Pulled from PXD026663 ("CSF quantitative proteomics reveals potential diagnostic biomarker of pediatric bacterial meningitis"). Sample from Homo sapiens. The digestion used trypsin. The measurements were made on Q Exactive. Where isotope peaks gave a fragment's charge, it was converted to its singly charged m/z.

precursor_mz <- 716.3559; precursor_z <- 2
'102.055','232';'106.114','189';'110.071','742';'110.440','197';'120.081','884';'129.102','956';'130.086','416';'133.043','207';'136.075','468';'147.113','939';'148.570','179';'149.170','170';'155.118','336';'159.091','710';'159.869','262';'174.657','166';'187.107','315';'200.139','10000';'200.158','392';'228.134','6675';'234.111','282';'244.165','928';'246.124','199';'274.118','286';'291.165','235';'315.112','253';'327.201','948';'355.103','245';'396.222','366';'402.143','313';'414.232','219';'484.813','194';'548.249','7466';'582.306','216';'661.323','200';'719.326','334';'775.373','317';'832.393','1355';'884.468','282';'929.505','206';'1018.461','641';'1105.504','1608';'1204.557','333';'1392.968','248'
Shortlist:
- [Carbamidomethyl]-GLVSWGNIPC[Carbamidomethyl]GSK (0.70)
- another sequence or form (0.30)
Measured neutral mass: 1430.697 Da
Labelled peaks:
129.102	y1-H2O
130.086	y1-NH3
133.043	imm(C(cam))
147.113	y1
159.091	imm(W)
187.107	internal VS
200.139	a2
228.134	b2
246.124	internal SW-CO
274.118	internal SW
291.165	y3
315.112	internal PC[Carbamidomethyl]G
327.201	b3
396.222	b4-H2O
402.143	internal PC[Carbamidomethyl]GS
414.232	b4
548.249	y5
582.306	b5-H2O
661.323	y6
775.373	y7
832.393	y8
884.468	b8
1018.461	y9
1105.504	y10
1204.557	y11